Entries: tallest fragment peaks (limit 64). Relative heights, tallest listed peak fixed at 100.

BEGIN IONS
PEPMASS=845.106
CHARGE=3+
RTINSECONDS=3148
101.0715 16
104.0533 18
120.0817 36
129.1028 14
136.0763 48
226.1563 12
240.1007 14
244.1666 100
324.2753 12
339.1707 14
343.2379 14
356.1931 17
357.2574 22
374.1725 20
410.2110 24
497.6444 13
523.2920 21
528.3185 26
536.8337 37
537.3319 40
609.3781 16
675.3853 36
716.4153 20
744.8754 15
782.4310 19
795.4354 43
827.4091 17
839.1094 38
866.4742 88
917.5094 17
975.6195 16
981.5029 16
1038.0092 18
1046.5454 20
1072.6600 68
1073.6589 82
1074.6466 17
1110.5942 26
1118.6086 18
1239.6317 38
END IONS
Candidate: RLEPLADAPFEFTEEIFGGAVPK, 99%
Mods: none; Formula: C118H177N27O35; Explained intensity: 47%; Bonds covered: 11 of 22; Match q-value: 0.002; Protein: Elongation factor G (SAMN02745219_00901, A0A1M6DGA6); Order taken from the database: R1-L5, A6-D7, P9-F10, F12-T13, E15-I16, G18-A20, P22-K23
Annotated peaks: 120.0817 [immonium F], 129.1028 [y1-H2O+], 226.1563 [y2-H2O+], 244.1666 [y2+], 343.2379 [y3+], 374.1725 [int(PFE)], 528.3185 [y6+], 609.3781 [b5+], 675.3853 [y7+], 795.4354 [b7+], 839.1094 [p-H2O+++], 866.4742 [b8+], 917.5094 [y9+], 1046.5454 [y10+], 1110.5942 [b10+], 1239.6317 [b11+]

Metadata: Sample source (organism): Desulfofundulus sp. TPOSR. Recorded for this sample: strain: TPOSR (DSM 110707); genome: GCF_011393055.1; material: cells; treatment: lactate (20 mM) as electron donor; time: mid-exponential phase. Proteins were subjected to digestion with trypsin. Fragment spectra were generated by HCD and measured on Orbitrap Exploris 480.